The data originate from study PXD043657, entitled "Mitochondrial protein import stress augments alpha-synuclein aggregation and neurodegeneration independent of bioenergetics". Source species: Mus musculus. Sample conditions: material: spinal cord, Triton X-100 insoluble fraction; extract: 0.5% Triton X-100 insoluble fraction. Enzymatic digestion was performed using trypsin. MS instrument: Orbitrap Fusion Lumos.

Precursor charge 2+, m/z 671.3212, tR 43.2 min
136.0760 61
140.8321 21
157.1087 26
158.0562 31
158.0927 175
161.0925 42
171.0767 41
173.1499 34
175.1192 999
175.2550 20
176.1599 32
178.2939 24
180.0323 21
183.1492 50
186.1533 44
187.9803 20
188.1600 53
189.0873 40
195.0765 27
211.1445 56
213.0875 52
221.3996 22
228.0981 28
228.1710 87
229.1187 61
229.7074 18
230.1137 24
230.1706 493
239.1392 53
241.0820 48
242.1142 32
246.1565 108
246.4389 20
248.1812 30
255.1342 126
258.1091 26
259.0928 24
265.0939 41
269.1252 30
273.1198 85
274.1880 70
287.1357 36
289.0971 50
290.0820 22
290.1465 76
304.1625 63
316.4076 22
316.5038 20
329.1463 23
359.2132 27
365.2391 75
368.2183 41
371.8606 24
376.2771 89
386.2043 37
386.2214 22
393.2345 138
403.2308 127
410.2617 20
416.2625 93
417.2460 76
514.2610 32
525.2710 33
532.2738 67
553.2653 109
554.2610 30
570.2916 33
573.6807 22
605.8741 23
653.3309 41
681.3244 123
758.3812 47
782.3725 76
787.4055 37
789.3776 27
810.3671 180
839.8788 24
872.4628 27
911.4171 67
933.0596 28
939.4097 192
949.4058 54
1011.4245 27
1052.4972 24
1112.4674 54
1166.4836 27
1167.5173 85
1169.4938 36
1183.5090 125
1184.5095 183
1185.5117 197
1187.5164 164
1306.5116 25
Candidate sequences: {"(tmt)-YC(cam)QEELDR": "high, 99%"}
Modified residues: a TMT 6/10/11-plex tag on the N-terminus and carbamidomethylation on C2 | Elemental formula: C53[13C]4H89N14[15N]O20S | Explained intensity: 55% | Observed mass: 1340.628 Da
Fragment annotation: immonium Y (136.0760) | y1-H2O (157.1087) | y1-NH3 (158.0927) | y1 (175.1192) | internal LD (229.1187) | internal QE-CO (230.1137) | intact tag (230.1706) | internal EE-H2O (241.0820) | internal QE (258.1091) | internal EE (259.0928) | y2-NH3 (273.1198) | internal C(cam)Q (289.0971) | y2 (290.1465) | a1 (365.2391) | y3-NH3 (386.2043) | b1 (393.2345) | y3 (403.2308) | y4-H2O (514.2610) | a2 (525.2710) | y4 (532.2738) | b2 (553.2653) | a3 (653.3309) | b3 (681.3244) | a4 (782.3725) | y6 (789.3776) | b4 (810.3671) | a5 (911.4171) | b5 (939.4097) | y7 (949.4058) | b6 (1052.4972) | b7 (1167.5173)